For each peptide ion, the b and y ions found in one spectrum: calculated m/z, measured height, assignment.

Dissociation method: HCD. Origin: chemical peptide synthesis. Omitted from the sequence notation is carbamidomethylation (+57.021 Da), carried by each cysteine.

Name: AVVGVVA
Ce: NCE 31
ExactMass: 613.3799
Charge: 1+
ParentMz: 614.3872
mz_array: [525.3395, 444.2816, 426.2711, 345.2133, 327.2027, 270.1812, 189.1234, 171.1128]
intensity_array: [60, 40, 549, 20, 999, 130, 170, 180]
annotation: ["b6", "y5", "b5", "y4", "b4", "b3", "y2", "b2"]

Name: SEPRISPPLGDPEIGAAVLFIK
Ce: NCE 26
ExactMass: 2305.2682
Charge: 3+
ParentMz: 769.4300
mz_array: [1442.8253, 1375.6852, 1329.7413, 1272.7198, 1157.6929, 1149.5898, 1060.6401, 1045.6040, 1034.5629, 1024.0466, 977.5414, 950.5124, 931.5975, 893.9703, 844.4361, 818.9691, 818.5134, 808.9175, 773.3990, 767.4046, 761.4920, 744.8883, 690.4549, 688.3463, 670.3519, 636.8635, 623.8250, 619.4178, 583.3198, 579.3501, 575.2986, 520.3494, 517.7851, 489.2744, 470.2358, 466.3024, 432.7323, 407.2653, 384.2060, 260.1969, 217.0819, 147.1128]
intensity_array: [20, 90, 80, 30, 310, 819, 110, 50, 120, 20, 150, 30, 310, 30, 60, 130, 889, 50, 80, 20, 140, 170, 120, 270, 280, 50, 80, 60, 40, 999, 120, 70, 20, 50, 10, 30, 180, 70, 100, 40, 90, 40]
annotation: ["y14", "b13", "y13", "y12", "y11", "b11", "y10", "y20^2", "b10", "b20^2", "b9", "b19^2", "y9", "b18^2", "b17^2", "y16^2", "y8", "b16^2", "b15^2", "b7", "y7", "b14^2", "y6", "b13^2", "b6", "y12^2", "b12^2", "y5", "b5", "y11^2", "b11^2", "y4", "b10^2", "b9^2", "b4", "y9^2", "b8^2", "y3", "b7^2", "y2", "b2", "y1"]

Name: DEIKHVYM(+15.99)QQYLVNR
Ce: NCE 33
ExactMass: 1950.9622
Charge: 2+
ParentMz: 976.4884
mz_array: [1466.7209, 1230.5936, 1067.5303, 920.4948, 885.4465, 854.4536, 797.9116, 792.4363, 733.8641, 722.3832, 664.3777, 623.3148, 501.3144, 388.2303, 358.1609, 289.1619, 245.0768, 175.1190]
intensity_array: [529, 842, 157, 313, 255, 176, 392, 235, 568, 999, 235, 235, 196, 313, 255, 353, 979, 274]
annotation: ["y11", "y9", "y8", "y7", "b7", "y13^2", "y12^2", "y6", "y11^2", "b6", "y5", "b5", "y4", "y3", "b3", "y2", "b2", "y1"]

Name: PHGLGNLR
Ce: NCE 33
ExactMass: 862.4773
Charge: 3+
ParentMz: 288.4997
mz_array: [462.2459, 459.2674, 405.2245, 402.2459, 292.1404, 288.2030, 235.1190, 175.1190, 118.0631]
intensity_array: [30, 70, 30, 70, 310, 529, 999, 659, 40]
annotation: ["b5", "y4", "b4", "y3", "b3", "y2", "b2", "y1", "b2^2"]

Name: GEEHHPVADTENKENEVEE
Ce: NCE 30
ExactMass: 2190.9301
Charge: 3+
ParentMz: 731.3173
mz_array: [1406.5918, 1316.5502, 1119.4800, 1073.4647, 1022.9458, 1003.4403, 990.4374, 972.4170, 958.4245, 908.8903, 870.3896, 857.3900, 844.3690, 787.3475, 786.3529, 722.8262, 658.7787, 601.7573, 590.2318, 537.2360, 486.7121, 453.1729, 429.1987, 393.6801, 376.1714, 344.1459, 277.1030, 187.0713, 148.0604]
intensity_array: [54, 107, 36, 71, 196, 36, 54, 250, 589, 999, 36, 125, 232, 214, 214, 89, 143, 196, 731, 143, 303, 178, 196, 285, 71, 36, 321, 71, 731]
annotation: ["y12", "b12", "y9", "b10", "b18^2", "y17^2", "y8", "b9", "b17^2", "b16^2", "y15^2", "b8", "b15^2", "b14^2", "b7", "b13^2", "b12^2", "b11^2", "b5", "b10^2", "b9^2", "b4", "b8^2", "b7^2", "y3", "b6^2", "y2", "b2", "y1"]

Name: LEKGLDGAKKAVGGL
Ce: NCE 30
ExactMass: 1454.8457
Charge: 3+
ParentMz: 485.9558
mz_array: [1085.6313, 1028.6099, 915.5258, 800.4988, 784.4199, 671.8881, 662.8828, 656.3614, 634.3721, 607.3668, 605.8613, 556.3271, 544.3453, 543.3193, 541.3344, 520.8086, 514.8086, 458.2665, 428.2504, 400.7531, 372.2423, 371.2289, 345.2133, 336.7238, 246.1448, 243.1339, 189.1234, 132.1019]
intensity_array: [20, 10, 20, 50, 30, 450, 200, 120, 60, 999, 70, 30, 70, 370, 40, 30, 20, 40, 30, 330, 20, 10, 20, 40, 40, 260, 90, 120]
annotation: ["y12", "y11", "y10", "y9", "b8", "y14^2", "b14^2", "b6", "b13^2", "y13^2", "b12^2", "b11^2", "y6", "y12^2", "b5", "b10^2", "y11^2", "y10^2", "b4", "y9^2", "y8^2", "b3", "y4", "y7^2", "y3", "b2", "y2", "y1"]

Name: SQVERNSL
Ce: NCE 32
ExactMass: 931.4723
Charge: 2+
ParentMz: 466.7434
mz_array: [845.4476, 801.3849, 717.3890, 714.3529, 618.3206, 600.3100, 489.2780, 357.6801, 315.1663, 219.1339, 216.0979, 132.1019]
intensity_array: [10, 30, 999, 40, 370, 50, 110, 10, 30, 30, 460, 40]
annotation: ["y7", "b7", "y6", "b6", "y5", "b5", "y4", "b6^2", "b3", "y2", "b2", "y1"]

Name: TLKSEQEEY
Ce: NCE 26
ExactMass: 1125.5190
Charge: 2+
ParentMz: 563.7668
mz_array: [1025.4786, 945.4524, 912.3945, 816.4098, 784.2996, 687.3672, 568.2249, 559.3086, 473.2298, 440.1664, 430.2660, 408.7085, 344.1872, 343.2340, 311.1237, 215.1390, 182.0812]
intensity_array: [20, 390, 290, 300, 20, 140, 30, 70, 310, 40, 30, 230, 40, 50, 120, 330, 999]
annotation: ["y8", "b8", "y7", "b7", "y6", "b6", "y4", "b5", "b8^2", "y3", "b4", "b7^2", "b6^2", "b3", "y2", "b2", "y1"]